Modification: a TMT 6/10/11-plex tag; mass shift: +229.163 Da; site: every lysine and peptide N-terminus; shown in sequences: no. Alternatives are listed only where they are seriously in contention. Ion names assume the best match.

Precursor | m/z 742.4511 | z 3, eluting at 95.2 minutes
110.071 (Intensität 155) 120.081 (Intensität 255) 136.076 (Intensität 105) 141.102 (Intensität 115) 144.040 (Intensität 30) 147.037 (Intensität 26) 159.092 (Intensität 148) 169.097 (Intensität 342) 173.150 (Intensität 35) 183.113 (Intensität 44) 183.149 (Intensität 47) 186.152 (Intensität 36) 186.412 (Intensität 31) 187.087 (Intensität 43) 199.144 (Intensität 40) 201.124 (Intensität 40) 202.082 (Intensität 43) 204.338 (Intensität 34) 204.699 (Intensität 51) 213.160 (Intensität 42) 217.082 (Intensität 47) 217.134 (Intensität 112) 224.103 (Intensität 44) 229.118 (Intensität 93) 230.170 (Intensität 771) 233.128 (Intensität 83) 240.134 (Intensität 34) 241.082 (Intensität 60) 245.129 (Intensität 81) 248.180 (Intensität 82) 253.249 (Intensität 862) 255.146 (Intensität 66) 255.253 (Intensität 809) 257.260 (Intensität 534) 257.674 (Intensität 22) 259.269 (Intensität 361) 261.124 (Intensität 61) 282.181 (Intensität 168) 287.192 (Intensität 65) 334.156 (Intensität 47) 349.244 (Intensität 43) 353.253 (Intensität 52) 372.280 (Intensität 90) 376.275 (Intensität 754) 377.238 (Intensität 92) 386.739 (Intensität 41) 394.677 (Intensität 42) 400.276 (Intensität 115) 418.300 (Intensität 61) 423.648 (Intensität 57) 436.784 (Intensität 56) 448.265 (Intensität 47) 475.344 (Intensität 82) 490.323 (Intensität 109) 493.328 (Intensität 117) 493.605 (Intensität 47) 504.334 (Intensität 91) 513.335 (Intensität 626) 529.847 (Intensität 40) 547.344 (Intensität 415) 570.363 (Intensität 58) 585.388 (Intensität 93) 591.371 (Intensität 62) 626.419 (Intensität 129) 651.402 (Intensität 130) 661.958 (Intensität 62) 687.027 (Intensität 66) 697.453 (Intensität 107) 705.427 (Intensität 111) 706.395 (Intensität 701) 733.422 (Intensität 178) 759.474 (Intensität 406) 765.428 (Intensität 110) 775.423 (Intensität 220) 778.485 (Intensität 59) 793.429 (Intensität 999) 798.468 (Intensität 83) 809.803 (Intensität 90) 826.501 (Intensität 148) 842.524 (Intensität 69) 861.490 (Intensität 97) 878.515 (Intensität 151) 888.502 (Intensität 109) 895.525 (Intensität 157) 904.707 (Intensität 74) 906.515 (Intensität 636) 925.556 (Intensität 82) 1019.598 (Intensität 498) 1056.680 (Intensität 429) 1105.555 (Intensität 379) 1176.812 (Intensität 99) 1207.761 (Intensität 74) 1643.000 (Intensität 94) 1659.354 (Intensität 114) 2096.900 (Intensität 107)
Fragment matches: 110.07 is H immonium; 120.08 is F immonium; 230.17 is cleaved tag; 282.18 is internal-IPA; 349.24 is a1; 376.28 is y1; 377.24 is b1; 490.32 is b2; 513.34 is y2; 591.37 is b3; 626.42 is y3; 697.45 is y4; 706.40 is b4; 775.42 is b5-H2O; 793.43 is b5; 826.50 is y5; 878.52 is a6; 888.50 is b6-H2O; 906.52 is b6; 1019.60 is b7
Rank 1: FLTDSIIPALVEALHK - very high
Molecular formula: C99[13C]8H175N21[15N]2O27
Monoisotopic mass: 2224.3237 Da
Explained intensity: 42%
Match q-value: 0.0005
Likely interfering peptide: GIFWQEDIIPFFQK (3+, m/z 742.75): 400.28 is b2; 504.33 is y2; 547.34 is b3; 651.40 is y3; 733.42 is b4; 798.47 is y4; 895.53 is y5; 1105.56 is b7

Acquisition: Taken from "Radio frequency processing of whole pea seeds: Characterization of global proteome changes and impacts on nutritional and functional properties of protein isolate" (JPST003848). Derived from Lathyrus oleraceus subsp. oleraceus. Recorded for this sample: material: seed protein isolate. Protein cleavage by trypsin. Recorded on Q Exactive.